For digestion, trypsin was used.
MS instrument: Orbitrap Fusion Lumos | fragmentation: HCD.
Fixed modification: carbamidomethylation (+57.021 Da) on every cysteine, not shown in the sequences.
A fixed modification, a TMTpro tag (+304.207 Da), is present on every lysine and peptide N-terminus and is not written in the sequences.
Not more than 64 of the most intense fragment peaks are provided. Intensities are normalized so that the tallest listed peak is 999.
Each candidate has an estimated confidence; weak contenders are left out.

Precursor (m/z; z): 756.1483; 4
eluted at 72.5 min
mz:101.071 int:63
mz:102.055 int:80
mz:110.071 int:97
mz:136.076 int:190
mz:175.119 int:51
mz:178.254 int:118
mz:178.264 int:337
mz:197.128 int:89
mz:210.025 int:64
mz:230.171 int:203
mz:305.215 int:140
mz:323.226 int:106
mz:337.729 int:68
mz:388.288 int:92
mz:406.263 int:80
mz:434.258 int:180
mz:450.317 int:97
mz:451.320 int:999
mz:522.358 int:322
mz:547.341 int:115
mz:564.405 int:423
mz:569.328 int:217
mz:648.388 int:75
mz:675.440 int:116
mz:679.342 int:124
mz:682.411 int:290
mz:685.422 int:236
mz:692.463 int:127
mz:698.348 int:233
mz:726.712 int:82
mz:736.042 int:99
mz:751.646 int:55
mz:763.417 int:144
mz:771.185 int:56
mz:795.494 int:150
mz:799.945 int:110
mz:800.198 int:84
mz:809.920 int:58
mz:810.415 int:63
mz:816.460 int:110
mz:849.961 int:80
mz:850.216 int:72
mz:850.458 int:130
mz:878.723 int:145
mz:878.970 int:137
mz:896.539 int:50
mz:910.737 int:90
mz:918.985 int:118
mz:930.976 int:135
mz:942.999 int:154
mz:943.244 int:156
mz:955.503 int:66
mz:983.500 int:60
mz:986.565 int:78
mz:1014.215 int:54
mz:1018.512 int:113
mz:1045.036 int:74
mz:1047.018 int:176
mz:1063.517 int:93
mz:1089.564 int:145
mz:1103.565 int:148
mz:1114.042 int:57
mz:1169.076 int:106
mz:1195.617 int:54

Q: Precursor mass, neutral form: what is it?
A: 3020.564 Da, the result of (m/z minus 1.00728) times 4.

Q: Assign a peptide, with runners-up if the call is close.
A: TYILTCEHDVLRDDGIMYAK
Conf.: 99%

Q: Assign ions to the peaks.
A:
451.320 y1 +K
522.358 y2 +A
685.422 y3 +Y
816.460 y4 +M
986.565 y6 +GI
850.458 y12 2+
918.985 y13 2+ +H
983.500 y14 2+ +E
1063.517 y15 2+ +C
1114.042 y16 2+ +T
406.263 b1 +T
569.328 b2 +Y
682.411 b3 +I
795.494 b4 +L
896.539 b5 +T
1018.512 b14 2+
679.342 b14 3+
1047.018 b15 2+ +G
698.348 b15 3+
1103.565 b16 2+ +I
736.042 b16 3+
1169.076 b17 2+ +M
751.646 parent-H2O 4+
102.055 imm. E
110.071 imm. H
136.076 imm. Y
305.215 intact tag

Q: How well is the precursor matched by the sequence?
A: Using the theoretical m/z of 756.1472, one obtains an error of +1.5 ppm.

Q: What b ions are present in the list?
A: b1, b2, b3, b4, b5, b14, b15, b16 and b17.

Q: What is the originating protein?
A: Neutral cholesterol ester hydrolase 1 (Nceh1, Q8BLF1), residues 340 to 359.